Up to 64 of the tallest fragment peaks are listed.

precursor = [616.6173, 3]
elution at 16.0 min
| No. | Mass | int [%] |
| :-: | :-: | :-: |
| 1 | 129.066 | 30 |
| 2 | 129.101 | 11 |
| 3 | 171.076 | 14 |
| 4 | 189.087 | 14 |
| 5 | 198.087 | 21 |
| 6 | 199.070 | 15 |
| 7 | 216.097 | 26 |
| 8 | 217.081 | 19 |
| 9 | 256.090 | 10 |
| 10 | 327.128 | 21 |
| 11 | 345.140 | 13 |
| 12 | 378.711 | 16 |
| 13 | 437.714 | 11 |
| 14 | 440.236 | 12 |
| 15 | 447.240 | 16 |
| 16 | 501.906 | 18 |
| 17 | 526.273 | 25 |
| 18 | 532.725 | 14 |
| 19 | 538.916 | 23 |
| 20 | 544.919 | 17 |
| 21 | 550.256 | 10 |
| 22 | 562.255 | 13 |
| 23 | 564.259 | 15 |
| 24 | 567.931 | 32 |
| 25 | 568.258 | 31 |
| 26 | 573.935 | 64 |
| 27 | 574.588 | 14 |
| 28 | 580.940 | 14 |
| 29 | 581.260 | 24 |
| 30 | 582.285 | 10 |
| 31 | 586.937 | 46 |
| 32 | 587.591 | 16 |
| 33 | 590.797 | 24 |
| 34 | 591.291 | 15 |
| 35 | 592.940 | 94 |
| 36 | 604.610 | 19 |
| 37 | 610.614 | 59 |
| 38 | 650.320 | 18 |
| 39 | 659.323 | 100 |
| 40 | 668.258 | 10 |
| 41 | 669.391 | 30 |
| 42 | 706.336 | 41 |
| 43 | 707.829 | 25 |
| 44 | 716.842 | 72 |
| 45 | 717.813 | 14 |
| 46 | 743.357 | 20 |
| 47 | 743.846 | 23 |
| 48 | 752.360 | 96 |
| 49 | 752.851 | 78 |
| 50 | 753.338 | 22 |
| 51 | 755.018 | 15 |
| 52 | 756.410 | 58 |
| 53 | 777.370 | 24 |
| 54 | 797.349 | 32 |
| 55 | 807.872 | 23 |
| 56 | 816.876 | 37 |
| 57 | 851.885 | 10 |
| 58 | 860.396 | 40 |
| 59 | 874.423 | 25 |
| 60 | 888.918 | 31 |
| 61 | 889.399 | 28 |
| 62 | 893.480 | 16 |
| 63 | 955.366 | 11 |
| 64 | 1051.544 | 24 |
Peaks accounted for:
y(4)	440.236
y(6) +TK	669.391
y(7) +S	756.410
y(7)^2+	378.711
y(8) +H	893.480
y(8)^2+	447.240
y(10) +GT	1051.544
y(10)^2+	526.273
y(11)^2+ +E	590.797
y(12)^2+ +H	659.323
y(13)^2+ +D	716.842
y(14)^2+ +A	752.360
y(15)^2+ +E	816.876
y(15)^3+	544.919
y(16)^2+ +S	860.396
y(16)^3+	573.935
y(17)^2+ +G	888.918
y(17)^3+	592.940
b(2) +AG	129.066
b(3) +S	216.097
b(4) +E	345.140
b(7) +ADH	668.258
b(10) +EGT	955.366
y(11)-17^2+	582.285
y(12)-18^2+	650.320
y(13)-18^2+	707.829
y(14)-18^2+	743.357
y(14)-17^2+	743.846
y(15)-18^2+	807.872
y(16)-17^2+	851.885
b(3)-18	198.087
b(4)-18	327.128
precursor-18^3+	610.614
internal ST-18	171.076
internal ST	189.087
internal SE-18	199.070
internal SE	217.081
y(11)^2+ isotope	591.291
y(14)^2+ isotope	752.851
Putative IDs: {"AGSEADHEGTHSTKRGHA": "99%"}
Molecular formula: C73H114N28O29 | Calculated monoisotopic mass: 1846.8306 Da | Error: -0.3 ppm | Share of listed intensity explained: 70% | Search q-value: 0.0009 | Taxon: Homo sapiens | Observed mass: 1846.830 Da | Stretches of unproven order: G9-T10, T13-K14, R15-A18

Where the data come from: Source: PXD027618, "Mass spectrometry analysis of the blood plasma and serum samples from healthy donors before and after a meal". The sample originates from Homo sapiens. Experimental condition: material: blood serum; clinical group: healthy; extract: endogenous peptides (below 10 kDa ultrafiltrate, C18 desalted). Was there a digestion step? No, the peptides were measured without protease treatment. Data acquired on Q Exactive HF.